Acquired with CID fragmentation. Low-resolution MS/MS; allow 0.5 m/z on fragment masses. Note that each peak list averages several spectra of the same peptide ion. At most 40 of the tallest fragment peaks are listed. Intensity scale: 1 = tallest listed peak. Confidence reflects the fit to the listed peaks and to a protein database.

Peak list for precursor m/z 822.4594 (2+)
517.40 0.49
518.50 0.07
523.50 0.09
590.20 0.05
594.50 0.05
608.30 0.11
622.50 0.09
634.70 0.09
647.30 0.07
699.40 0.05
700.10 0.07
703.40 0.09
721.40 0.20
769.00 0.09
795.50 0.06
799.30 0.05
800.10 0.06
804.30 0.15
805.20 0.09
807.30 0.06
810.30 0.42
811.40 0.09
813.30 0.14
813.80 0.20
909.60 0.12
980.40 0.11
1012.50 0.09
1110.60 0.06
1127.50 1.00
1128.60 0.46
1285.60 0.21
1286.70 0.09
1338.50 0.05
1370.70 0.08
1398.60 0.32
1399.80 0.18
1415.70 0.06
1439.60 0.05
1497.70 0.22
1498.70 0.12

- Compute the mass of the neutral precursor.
  1642.904 Da, i.e. (m/z − 1.00728) × 2.

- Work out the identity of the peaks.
  517.40 y5, 523.50 b5, 622.50 b6, 1012.50 b9, 1127.50 b10, 1285.60 b12, 1398.60 b13, 700.10 b13 2+, 1497.70 b14, 1110.60 b10-NH3, 594.50 a6, 1370.70 a13, 813.30 p-H2O 2+, 518.50 y5 M+1, 1128.60 b10 M+1, 1286.70 b12 M+1, 1498.70 b14 M+1

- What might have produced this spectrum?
  #1 RGPLVVFNEDTGIVK, very strong

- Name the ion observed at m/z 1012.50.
  m/z 1012.50 = b9; the first 9 residues (RGPLVVFNE), charge 1+.